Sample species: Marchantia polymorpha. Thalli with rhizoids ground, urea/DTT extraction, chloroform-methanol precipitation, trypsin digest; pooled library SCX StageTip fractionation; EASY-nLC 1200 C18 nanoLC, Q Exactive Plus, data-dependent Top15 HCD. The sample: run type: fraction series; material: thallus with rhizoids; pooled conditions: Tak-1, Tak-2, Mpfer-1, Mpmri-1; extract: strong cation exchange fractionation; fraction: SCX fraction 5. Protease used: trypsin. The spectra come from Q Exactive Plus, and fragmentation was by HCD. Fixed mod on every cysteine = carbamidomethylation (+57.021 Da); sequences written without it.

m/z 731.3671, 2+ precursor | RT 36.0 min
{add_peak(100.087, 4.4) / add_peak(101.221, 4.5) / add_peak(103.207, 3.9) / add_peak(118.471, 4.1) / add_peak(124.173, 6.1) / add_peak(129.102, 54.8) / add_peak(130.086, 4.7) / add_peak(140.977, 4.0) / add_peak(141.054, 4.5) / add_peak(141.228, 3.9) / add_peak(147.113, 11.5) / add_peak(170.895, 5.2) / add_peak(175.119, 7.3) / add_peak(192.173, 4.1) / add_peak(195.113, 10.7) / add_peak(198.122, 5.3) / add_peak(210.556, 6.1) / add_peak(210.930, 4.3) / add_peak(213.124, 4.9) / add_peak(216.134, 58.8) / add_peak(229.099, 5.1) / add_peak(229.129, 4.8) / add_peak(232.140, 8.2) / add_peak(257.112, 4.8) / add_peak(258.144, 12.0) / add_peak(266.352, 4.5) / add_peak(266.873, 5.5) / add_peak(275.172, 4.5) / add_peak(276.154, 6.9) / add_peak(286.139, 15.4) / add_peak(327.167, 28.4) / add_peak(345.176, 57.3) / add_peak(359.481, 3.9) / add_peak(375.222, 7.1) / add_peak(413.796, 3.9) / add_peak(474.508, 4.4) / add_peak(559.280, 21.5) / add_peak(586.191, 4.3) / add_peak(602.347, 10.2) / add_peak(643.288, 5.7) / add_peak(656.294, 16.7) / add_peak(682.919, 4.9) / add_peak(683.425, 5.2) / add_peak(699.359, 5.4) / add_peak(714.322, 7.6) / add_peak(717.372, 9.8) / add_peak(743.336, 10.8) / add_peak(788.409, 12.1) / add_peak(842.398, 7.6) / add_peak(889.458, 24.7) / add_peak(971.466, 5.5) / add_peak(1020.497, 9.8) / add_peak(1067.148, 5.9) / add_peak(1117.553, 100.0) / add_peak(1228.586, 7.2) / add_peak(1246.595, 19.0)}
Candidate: SKEPMTADNIVEK (99%)
PTMs: none
Precursor error: +1.1 ppm
Matched intensity: 69%
Cleavages seen: 10 of 12
Annotated peaks:
y_1-H2O	129.10
y_1-NH3	130.09
y_1	147.11
b_2-H2O	198.12
b_2	216.13
internal PM	229.10
y_2-H2O	258.14
y_2	276.15
b_3-H2O	327.17
b_3	345.18
y_3	375.22
y_10^2	559.28
y_5	602.35
y_6-H2O	699.36
y_6	717.37
y_7	788.41
y_8	889.46
y_9	1020.50
y_10	1117.55
y_11-H2O	1228.59
y_11	1246.60